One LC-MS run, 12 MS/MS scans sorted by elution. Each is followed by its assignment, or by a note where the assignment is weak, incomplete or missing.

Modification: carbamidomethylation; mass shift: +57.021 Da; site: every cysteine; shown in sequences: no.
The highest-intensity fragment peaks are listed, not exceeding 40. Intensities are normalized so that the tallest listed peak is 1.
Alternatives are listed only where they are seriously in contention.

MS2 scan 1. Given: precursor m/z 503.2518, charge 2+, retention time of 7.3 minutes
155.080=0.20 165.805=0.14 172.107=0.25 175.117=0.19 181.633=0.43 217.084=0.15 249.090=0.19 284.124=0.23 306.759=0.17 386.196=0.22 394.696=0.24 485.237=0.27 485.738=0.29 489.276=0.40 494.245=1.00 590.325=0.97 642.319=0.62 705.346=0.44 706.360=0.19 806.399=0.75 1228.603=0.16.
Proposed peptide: QATDTSNIR
ID confidence: secure
Modified residues: none | Molecular formula: C39H68N14O17
Explained peaks:
155.080=0.20 [?] 165.805=0.14 [?] 172.107=0.25 [a2] 175.117=0.19 [y1] 181.633=0.43 [?] 217.084=0.15 [?] 249.090=0.19 [?] 284.124=0.23 [b3-17] 306.759=0.17 [?] 386.196=0.22 [?] 394.696=0.24 [y7-18^2] 485.237=0.27 [?] 485.738=0.29 [?] 489.276=0.40 [y4] 494.245=1.00 [precursor-18^2] 590.325=0.97 [y5] 642.319=0.62 [?] 705.346=0.44 [y6] 706.360=0.19 [?] 806.399=0.75 [y7] 1228.603=0.16 [?].

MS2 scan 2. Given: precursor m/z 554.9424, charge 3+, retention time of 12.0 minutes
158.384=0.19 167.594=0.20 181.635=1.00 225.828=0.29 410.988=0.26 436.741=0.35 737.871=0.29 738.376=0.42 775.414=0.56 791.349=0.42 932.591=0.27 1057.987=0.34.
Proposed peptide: TSTERDTPPSTTIEK
ID confidence: uncertain
Explained peaks:
158.384=0.19 [?] 167.594=0.20 [?] 181.635=1.00 [?] 225.828=0.29 [?] 410.988=0.26 [?] 436.741=0.35 [y8^2] 737.871=0.29 [y13^2] 738.376=0.42 [y13^2 isotope] 775.414=0.56 [y7] 791.349=0.42 [b7] 932.591=0.27 [?] 1057.987=0.34 [?].

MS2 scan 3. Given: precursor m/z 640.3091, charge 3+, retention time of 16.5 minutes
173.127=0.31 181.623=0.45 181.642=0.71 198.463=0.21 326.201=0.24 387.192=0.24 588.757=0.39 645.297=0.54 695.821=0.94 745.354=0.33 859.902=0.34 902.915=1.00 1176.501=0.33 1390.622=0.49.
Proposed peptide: ISNNVTLDENEEQERK with an M+1 precursor
ID confidence: probable
Modified residues: none | Molecular formula: C77H128N24O33
Explained peaks:
173.127=0.31 [a2] 181.623=0.45 [?] 181.642=0.71 [?] 198.463=0.21 [?] 326.201=0.24 [?] 387.192=0.24 [?] 588.757=0.39 [y9^2] 645.297=0.54 [y10^2] 695.821=0.94 [y11^2] 745.354=0.33 [y12^2] 859.902=0.34 [?] 902.915=1.00 [y15^2] 1176.501=0.33 [y9] 1390.622=0.49 [y11].

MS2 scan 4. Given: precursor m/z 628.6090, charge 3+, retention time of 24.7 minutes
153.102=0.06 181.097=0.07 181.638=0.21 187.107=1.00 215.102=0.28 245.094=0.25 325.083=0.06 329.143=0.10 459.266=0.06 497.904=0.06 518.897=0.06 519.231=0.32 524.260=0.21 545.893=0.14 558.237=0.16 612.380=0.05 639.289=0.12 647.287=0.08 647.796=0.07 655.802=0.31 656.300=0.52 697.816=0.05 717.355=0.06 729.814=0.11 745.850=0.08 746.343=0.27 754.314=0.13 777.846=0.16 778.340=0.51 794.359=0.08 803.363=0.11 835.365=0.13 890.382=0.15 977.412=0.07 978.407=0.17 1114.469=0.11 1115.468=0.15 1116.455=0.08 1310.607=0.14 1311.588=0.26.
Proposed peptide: DVNPM(ox)PVHSHN(deam)DYWR
ID confidence: secure
Modified residues: oxidation on M5 and deamidation on N11 | Molecular formula: C82H114N24O26S
Explained peaks:
153.102=0.06 [?] 181.097=0.07 [?] 181.638=0.21 [?] 187.107=1.00 [a2] 215.102=0.28 [b2] 245.094=0.25 [PM(ox) internal] 325.083=0.06 [?] 329.143=0.10 [b3] 459.266=0.06 [?] 497.904=0.06 [?] 518.897=0.06 [?] 519.231=0.32 [y12^3] 524.260=0.21 [y3] 545.893=0.14 [?] 558.237=0.16 [y8^2] 612.380=0.05 [?] 639.289=0.12 [y4] 647.287=0.08 [y10-18^2] 647.796=0.07 [?] 655.802=0.31 [?] 656.300=0.52 [y10^2] 697.816=0.05 [y11-64^2] 717.355=0.06 [?] 729.814=0.11 [y11^2] 745.850=0.08 [?] 746.343=0.27 [y12-64^2] 754.314=0.13 [y5] 777.846=0.16 [?] 778.340=0.51 [y12^2] 794.359=0.08 [?] 803.363=0.11 [y13-64^2] 835.365=0.13 [y13^2] 890.382=0.15 [?] 977.412=0.07 [?] 978.407=0.17 [y7] 1114.469=0.11 [?] 1115.468=0.15 [y8] 1116.455=0.08 [?] 1310.607=0.14 [?] 1311.588=0.26 [y10].

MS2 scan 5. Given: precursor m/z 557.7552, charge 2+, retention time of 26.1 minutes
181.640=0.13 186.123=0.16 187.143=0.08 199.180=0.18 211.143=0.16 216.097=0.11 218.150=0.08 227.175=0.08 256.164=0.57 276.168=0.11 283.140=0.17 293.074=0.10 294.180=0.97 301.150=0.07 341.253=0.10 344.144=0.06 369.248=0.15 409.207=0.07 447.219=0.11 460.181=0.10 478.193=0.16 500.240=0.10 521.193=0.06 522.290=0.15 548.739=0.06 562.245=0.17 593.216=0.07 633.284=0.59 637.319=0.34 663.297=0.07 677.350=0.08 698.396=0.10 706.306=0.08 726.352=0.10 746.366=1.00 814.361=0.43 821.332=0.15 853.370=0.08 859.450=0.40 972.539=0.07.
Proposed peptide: QDAYDLFDK
ID confidence: favoured
Explained peaks:
181.640=0.13 [?] 186.123=0.16 [?] 187.143=0.08 [?] 199.180=0.18 [?] 211.143=0.16 [?] 216.097=0.11 [a2] 218.150=0.08 [?] 227.175=0.08 [?] 256.164=0.57 [?] 276.168=0.11 [?] 283.140=0.17 [?] 293.074=0.10 [?] 294.180=0.97 [?] 301.150=0.07 [?] 341.253=0.10 [?] 344.144=0.06 [?] 369.248=0.15 [?] 409.207=0.07 [y3] 447.219=0.11 [?] 460.181=0.10 [b4-18] 478.193=0.16 [b4] 500.240=0.10 [?] 521.193=0.06 [?] 522.290=0.15 [y4] 548.739=0.06 [?] 562.245=0.17 [?] 593.216=0.07 [b5] 633.284=0.59 [?] 637.319=0.34 [y5] 663.297=0.07 [?] 677.350=0.08 [?] 698.396=0.10 [?] 706.306=0.08 [b6] 726.352=0.10 [?] 746.366=1.00 [?] 814.361=0.43 [?] 821.332=0.15 [?] 853.370=0.08 [b7] 859.450=0.40 [?] 972.539=0.07 [?].

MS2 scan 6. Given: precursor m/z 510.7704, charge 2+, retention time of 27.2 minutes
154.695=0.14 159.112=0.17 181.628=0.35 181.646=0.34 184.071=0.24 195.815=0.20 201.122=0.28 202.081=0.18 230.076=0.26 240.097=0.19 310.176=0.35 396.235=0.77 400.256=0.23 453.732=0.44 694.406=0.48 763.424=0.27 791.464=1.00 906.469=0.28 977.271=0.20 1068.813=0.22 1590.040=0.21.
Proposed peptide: NDPSALIYK
ID confidence: favoured
Explained peaks:
154.695=0.14 [?] 159.112=0.17 [?] 181.628=0.35 [?] 181.646=0.34 [?] 184.071=0.24 [?] 195.815=0.20 [?] 201.122=0.28 [?] 202.081=0.18 [a2] 230.076=0.26 [b2] 240.097=0.19 [?] 310.176=0.35 [y2] 396.235=0.77 [y7^2] 400.256=0.23 [?] 453.732=0.44 [?] 694.406=0.48 [y6] 763.424=0.27 [?] 791.464=1.00 [y7] 906.469=0.28 [?] 977.271=0.20 [?] 1068.813=0.22 [?] 1590.040=0.21 [?].

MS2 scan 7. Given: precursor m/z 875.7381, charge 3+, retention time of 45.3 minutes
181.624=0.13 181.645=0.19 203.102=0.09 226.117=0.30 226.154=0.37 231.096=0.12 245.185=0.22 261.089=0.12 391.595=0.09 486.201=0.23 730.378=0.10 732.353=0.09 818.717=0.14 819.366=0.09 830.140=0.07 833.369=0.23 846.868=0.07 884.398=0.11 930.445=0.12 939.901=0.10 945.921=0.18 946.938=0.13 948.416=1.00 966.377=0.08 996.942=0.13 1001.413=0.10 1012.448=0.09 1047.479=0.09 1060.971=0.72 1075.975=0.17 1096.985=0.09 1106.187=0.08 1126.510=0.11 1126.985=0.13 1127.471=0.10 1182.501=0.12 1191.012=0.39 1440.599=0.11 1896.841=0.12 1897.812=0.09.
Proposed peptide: TEPKPEFTPETEHNEEPQMELL
ID confidence: probable
Modified residues: none | Molecular formula: C114H173N27O42S
Explained peaks:
181.624=0.13 [?] 181.645=0.19 [?] 203.102=0.09 [a2] 226.117=0.30 [PQ internal] 226.154=0.37 [PK internal] 231.096=0.12 [b2] 245.185=0.22 [y2] 261.089=0.12 [ME internal] 391.595=0.09 [?] 486.201=0.23 [EPQM internal] 730.378=0.10 [y6] 732.353=0.09 [?] 818.717=0.14 [?] 819.366=0.09 [b14^2] 830.140=0.07 [?] 833.369=0.23 [?] 846.868=0.07 [?] 884.398=0.11 [?] 930.445=0.12 [b8] 939.901=0.10 [b16-17^2] 945.921=0.18 [?] 946.938=0.13 [?] 948.416=1.00 [b16^2] 966.377=0.08 [?] 996.942=0.13 [b17^2] 1001.413=0.10 [?] 1012.448=0.09 [?] 1047.479=0.09 [?] 1060.971=0.72 [b18^2] 1075.975=0.17 [?] 1096.985=0.09 [?] 1106.187=0.08 [?] 1126.510=0.11 [?] 1126.985=0.13 [?] 1127.471=0.10 [?] 1182.501=0.12 [b20-17^2] 1191.012=0.39 [b20^2] 1440.599=0.11 [?] 1896.841=0.12 [?] 1897.812=0.09 [?].

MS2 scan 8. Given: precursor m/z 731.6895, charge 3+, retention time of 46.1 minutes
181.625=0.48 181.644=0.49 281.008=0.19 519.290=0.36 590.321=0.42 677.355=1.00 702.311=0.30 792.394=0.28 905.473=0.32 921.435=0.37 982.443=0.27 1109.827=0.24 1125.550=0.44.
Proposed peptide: AHEGIVGGAEFGYDISAGSISR
ID confidence: probable
Modified residues: none | Molecular formula: C95H145N27O33
Explained peaks:
181.625=0.48 [?] 181.644=0.49 [?] 281.008=0.19 [?] 519.290=0.36 [y5] 590.321=0.42 [y6] 677.355=1.00 [y7] 702.311=0.30 [b14^2] 792.394=0.28 [b9] 905.473=0.32 [y9] 921.435=0.37 [b10] 982.443=0.27 [?] 1109.827=0.24 [?] 1125.550=0.44 [y11].

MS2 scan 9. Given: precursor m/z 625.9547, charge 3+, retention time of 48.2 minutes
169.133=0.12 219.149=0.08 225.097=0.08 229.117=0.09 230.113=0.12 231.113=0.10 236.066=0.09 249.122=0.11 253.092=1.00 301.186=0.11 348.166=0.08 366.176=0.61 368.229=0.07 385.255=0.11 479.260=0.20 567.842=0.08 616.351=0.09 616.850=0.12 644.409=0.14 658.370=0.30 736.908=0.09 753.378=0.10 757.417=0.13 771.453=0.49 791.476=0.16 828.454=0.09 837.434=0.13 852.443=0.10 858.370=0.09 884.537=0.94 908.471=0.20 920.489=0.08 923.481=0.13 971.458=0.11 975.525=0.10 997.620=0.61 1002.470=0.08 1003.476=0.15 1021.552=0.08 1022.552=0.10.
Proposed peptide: PVQAACMFLDTHWDGK
ID confidence: uncertain
Explained peaks:
169.133=0.12 [a2] 219.149=0.08 [?] 225.097=0.08 [?] 229.117=0.09 [?] 230.113=0.12 [?] 231.113=0.10 [?] 236.066=0.09 [?] 249.122=0.11 [?] 253.092=1.00 [?] 301.186=0.11 [?] 348.166=0.08 [?] 366.176=0.61 [?] 368.229=0.07 [?] 385.255=0.11 [?] 479.260=0.20 [?] 567.842=0.08 [?] 616.351=0.09 [?] 616.850=0.12 [?] 644.409=0.14 [?] 658.370=0.30 [?] 736.908=0.09 [?] 753.378=0.10 [?] 757.417=0.13 [?] 771.453=0.49 [?] 791.476=0.16 [?] 828.454=0.09 [?] 837.434=0.13 [?] 852.443=0.10 [?] 858.370=0.09 [y7] 884.537=0.94 [?] 908.471=0.20 [?] 920.489=0.08 [?] 923.481=0.13 [?] 971.458=0.11 [y8] 975.525=0.10 [?] 997.620=0.61 [?] 1002.470=0.08 [?] 1003.476=0.15 [?] 1021.552=0.08 [?] 1022.552=0.10 [?].

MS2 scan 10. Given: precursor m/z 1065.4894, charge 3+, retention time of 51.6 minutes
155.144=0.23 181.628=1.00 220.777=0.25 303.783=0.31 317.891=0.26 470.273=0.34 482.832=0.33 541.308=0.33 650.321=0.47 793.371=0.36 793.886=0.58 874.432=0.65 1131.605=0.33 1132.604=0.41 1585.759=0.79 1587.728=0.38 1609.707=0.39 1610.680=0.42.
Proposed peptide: NGDLHLPISNEQCMPENNGSLGFEAPTPR
ID confidence: uncertain
Explained peaks:
155.144=0.23 [?] 181.628=1.00 [?] 220.777=0.25 [?] 303.783=0.31 [?] 317.891=0.26 [?] 470.273=0.34 [y4] 482.832=0.33 [?] 541.308=0.33 [y5] 650.321=0.47 [b6] 793.371=0.36 [y15^2] 793.886=0.58 [?] 874.432=0.65 [y8] 1131.605=0.33 [?] 1132.604=0.41 [?] 1585.759=0.79 [y15] 1587.728=0.38 [?] 1609.707=0.39 [b14] 1610.680=0.42 [?].

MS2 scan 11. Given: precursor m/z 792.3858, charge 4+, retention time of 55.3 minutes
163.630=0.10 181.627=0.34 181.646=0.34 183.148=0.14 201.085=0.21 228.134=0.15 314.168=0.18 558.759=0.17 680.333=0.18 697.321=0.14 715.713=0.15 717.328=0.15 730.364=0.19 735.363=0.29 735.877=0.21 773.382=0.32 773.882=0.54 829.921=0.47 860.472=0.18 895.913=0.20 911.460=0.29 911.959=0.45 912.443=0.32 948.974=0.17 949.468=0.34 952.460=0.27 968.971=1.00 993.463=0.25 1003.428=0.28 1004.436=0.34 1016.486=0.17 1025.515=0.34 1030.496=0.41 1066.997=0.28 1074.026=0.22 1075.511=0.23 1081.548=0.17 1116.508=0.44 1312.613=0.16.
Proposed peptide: VTHWSYDNLIDYLSVNPTRDEVTHYK with an M+1 precursor
ID confidence: probable
Modified residues: none | Molecular formula: C143H209N37O45
Explained peaks:
163.630=0.10 [?] 181.627=0.34 [?] 181.646=0.34 [?] 183.148=0.14 [?] 201.085=0.21 [?] 228.134=0.15 [NL internal] 314.168=0.18 [?] 558.759=0.17 [b9^2] 680.333=0.18 [y11^2] 697.321=0.14 [?] 715.713=0.15 [?] 717.328=0.15 [?] 730.364=0.19 [?] 735.363=0.29 [?] 735.877=0.21 [?] 773.382=0.32 [y13^2] 773.882=0.54 [y13^2 isotope] 829.921=0.47 [y14^2] 860.472=0.18 [?] 895.913=0.20 [?] 911.460=0.29 [y15^2] 911.959=0.45 [y15^2 isotope] 912.443=0.32 [?] 948.974=0.17 [?] 949.468=0.34 [?] 952.460=0.27 [b16-17^2] 968.971=1.00 [y16^2] 993.463=0.25 [?] 1003.428=0.28 [b8] 1004.436=0.34 [b8 isotope] 1016.486=0.17 [?] 1025.515=0.34 [y17^2] 1030.496=0.41 [y8-17] 1066.997=0.28 [?] 1074.026=0.22 [?] 1075.511=0.23 [?] 1081.548=0.17 [?] 1116.508=0.44 [b9] 1312.613=0.16 [y22-18^2].

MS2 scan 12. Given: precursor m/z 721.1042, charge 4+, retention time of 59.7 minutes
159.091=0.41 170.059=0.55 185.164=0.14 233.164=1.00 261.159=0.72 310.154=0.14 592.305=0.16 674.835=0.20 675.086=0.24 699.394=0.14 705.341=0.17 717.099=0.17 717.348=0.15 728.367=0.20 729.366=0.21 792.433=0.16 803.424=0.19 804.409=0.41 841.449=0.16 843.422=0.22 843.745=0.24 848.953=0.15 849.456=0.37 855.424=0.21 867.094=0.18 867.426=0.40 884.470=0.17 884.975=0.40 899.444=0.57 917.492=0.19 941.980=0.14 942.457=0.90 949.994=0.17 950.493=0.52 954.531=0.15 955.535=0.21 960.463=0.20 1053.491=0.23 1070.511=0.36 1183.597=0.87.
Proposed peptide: WPAINPFHWGYNGTVSHIVGEN(deam)GSIK
ID confidence: uncertain
Explained peaks:
159.091=0.41 [Imm-W] 170.059=0.55 [?] 185.164=0.14 [?] 233.164=1.00 [?] 261.159=0.72 [?] 310.154=0.14 [?] 592.305=0.16 [?] 674.835=0.20 [?] 675.086=0.24 [?] 699.394=0.14 [?] 705.341=0.17 [y7] 717.099=0.17 [?] 717.348=0.15 [?] 728.367=0.20 [?] 729.366=0.21 [?] 792.433=0.16 [?] 803.424=0.19 [?] 804.409=0.41 [y8] 841.449=0.16 [?] 843.422=0.22 [?] 843.745=0.24 [?] 848.953=0.15 [?] 849.456=0.37 [?] 855.424=0.21 [?] 867.094=0.18 [?] 867.426=0.40 [?] 884.470=0.17 [?] 884.975=0.40 [?] 899.444=0.57 [?] 917.492=0.19 [y9] 941.980=0.14 [?] 942.457=0.90 [?] 949.994=0.17 [?] 950.493=0.52 [?] 954.531=0.15 [?] 955.535=0.21 [?] 960.463=0.20 [?] 1053.491=0.23 [?] 1070.511=0.36 [?] 1183.597=0.87 [?].

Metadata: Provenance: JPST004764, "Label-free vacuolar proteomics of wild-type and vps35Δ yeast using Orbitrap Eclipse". The sample was obtained from Saccharomyces cerevisiae. Sample details: strain: BY4741; material: isolated vacuoles; genotype: vps35 deletion; time: stationary phase. Cleavage enzyme: trypsin. These are HCD spectra acquired on Orbitrap Eclipse.